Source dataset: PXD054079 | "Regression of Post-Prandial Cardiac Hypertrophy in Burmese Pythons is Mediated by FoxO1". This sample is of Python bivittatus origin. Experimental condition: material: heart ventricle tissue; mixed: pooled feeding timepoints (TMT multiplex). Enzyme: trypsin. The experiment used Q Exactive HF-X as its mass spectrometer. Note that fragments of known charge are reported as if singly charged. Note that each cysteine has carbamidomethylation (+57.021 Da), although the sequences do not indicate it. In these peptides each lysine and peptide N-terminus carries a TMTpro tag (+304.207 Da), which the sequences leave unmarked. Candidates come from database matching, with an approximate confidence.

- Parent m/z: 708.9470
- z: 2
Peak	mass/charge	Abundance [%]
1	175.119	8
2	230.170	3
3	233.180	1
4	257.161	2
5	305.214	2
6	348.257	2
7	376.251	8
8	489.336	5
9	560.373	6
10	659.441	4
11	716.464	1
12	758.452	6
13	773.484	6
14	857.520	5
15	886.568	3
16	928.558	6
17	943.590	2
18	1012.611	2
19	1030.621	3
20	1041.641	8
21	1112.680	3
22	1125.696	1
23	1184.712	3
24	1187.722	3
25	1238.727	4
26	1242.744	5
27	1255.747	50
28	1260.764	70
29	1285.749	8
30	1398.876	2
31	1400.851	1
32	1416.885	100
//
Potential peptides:
  ALAVGGLGSIVR | confident, 99%
Modifications: only the fixed ones | Calculated mass: 1415.8785 Da | Precursor mass error: +0.7 ppm | Share of listed intensity explained: 54% | Bonds covered: 10 of 11 | From protein: Actin-related protein 2/3 complex subunit 5 (ARPC5L, A0A9F2KUV4) | Protein positions: 137-148
Peak assignments:
- y1, 175.119
- y2-NH3, 257.161
- whole tag, 305.214
- a1, 348.257
- b1, 376.251
- b2, 489.336
- b3, 560.373
- b4, 659.441
- b5, 716.464
- y8, 758.452
- b6, 773.484
- y9, 857.520
- b7, 886.568
- y10, 928.558
- b8, 943.590
- b9-H2O, 1012.611
- b9, 1030.621
- y11, 1041.641
- b10-H2O, 1125.696
- precursor, 1416.885